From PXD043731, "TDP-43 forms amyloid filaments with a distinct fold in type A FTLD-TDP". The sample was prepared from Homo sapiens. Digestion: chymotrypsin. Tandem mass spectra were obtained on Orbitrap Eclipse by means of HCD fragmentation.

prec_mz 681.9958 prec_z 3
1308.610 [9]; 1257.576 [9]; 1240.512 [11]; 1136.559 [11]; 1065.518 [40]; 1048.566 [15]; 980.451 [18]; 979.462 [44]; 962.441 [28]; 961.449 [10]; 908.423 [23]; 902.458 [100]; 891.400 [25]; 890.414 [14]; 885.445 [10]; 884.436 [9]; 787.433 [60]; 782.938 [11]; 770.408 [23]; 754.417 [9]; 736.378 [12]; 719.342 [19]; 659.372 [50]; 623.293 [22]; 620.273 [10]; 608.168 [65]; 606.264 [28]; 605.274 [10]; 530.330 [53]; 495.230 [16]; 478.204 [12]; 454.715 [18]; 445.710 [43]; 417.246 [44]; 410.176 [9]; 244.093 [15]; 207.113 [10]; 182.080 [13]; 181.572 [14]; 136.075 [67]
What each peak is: 136.075 (Y immonium), 244.093 (internal DQ), 417.246 (y3), 445.710 (b9-H2O²⁺), 454.715 (b9²⁺), 478.204 (b5-NH3), 495.230 (b5), 530.330 (y4), 605.274 (b6-H2O), 606.264 (b6-NH3), 620.273 (b12-H2O²⁺), 623.293 (b6), 659.372 (y5), 719.342 (b7-NH3), 736.378 (b7), 770.408 (y6-NH3), 787.433 (y6), 890.414 (b9-H2O), 891.400 (b9-NH3), 902.458 (y7), 908.423 (b9), 961.449 (b10-H2O), 962.441 (b10-NH3), 979.462 (b10), 1065.518 (y8), 1136.559 (y9), 1240.512 (b12-NH3), 1308.610 (y11)
Sequence: QASHAQLGDAYDQEIREL 0.99
Chemical formula: C86H134N26O32 | Calculated mass: 2042.9657 Da | Error: -0.1 ppm | Backbone bonds with an ion: 10 of 17 | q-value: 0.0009 | Source protein: Neurofilament medium polypeptide (NEFM, P07197) | Protein's organism: Homo sapiens | Neutral mass: 2042.966 Da